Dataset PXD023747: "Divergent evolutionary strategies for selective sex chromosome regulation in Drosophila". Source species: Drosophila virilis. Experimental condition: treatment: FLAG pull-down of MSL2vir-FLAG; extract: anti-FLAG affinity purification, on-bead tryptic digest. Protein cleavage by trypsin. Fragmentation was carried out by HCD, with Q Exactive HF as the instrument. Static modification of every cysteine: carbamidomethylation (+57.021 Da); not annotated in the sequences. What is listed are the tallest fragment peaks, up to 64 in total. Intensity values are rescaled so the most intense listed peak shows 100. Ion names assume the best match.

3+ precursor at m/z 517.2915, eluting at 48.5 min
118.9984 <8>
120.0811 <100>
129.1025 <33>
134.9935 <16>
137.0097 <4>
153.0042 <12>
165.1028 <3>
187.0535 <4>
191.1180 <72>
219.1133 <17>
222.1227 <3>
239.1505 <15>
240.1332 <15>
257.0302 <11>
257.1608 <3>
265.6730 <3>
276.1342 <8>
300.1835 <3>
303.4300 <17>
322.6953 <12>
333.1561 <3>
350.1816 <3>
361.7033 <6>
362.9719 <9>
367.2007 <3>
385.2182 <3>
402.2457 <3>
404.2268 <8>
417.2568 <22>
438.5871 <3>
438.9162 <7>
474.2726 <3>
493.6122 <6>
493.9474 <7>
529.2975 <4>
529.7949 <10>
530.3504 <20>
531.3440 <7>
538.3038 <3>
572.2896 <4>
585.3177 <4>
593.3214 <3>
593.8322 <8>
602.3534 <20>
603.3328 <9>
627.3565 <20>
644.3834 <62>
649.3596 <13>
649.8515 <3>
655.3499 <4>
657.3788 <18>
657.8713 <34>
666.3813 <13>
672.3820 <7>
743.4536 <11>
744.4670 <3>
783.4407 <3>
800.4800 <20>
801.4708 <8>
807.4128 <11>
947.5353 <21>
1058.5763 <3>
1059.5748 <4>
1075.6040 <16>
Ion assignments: [(417.26, "y3"), (530.35, "y4"), (265.67, "y4++"), (644.38, "y5"), (322.70, "y5++"), (743.45, "y6"), (800.48, "y7"), (947.54, "y8"), (474.27, "y8++"), (1075.60, "y9"), (538.30, "y9++"), (602.35, "y10++"), (666.38, "y11++"), (493.61, "y12+++"), (219.11, "b2"), (603.33, "b5"), (807.41, "b7"), (129.10, "y1-H2O"), (257.16, "y4-NH3++"), (627.36, "y5-NH3"), (783.44, "y7-NH3"), (1058.58, "y9-NH3"), (529.79, "y9-NH3++"), (593.83, "y10-NH3++"), (657.87, "y11-NH3++"), (585.32, "b5-H2O"), (191.12, "a2"), (276.13, "int. FQ"), (333.16, "int. QFG"), (385.22, "int. QKQ"), (404.23, "int. FQK"), (120.08, "F immonium"), (493.95, "y12+++ 13C"), (1059.57, "y9-NH3 13C")]
Possible identities:
#1 AFQKQFGVNLNRK: 0.99
Formula: C70H112N22O18; Matched intensity: 73%; Cleavages seen: 10 of 12; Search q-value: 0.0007; Source protein: Small ribosomal subunit protein uS17 (Dvir\GJ21555, A0A0Q9WB93); Protein positions: 8-20; Organism: Drosophila virilis; Order not shown by the fragments: N11-K13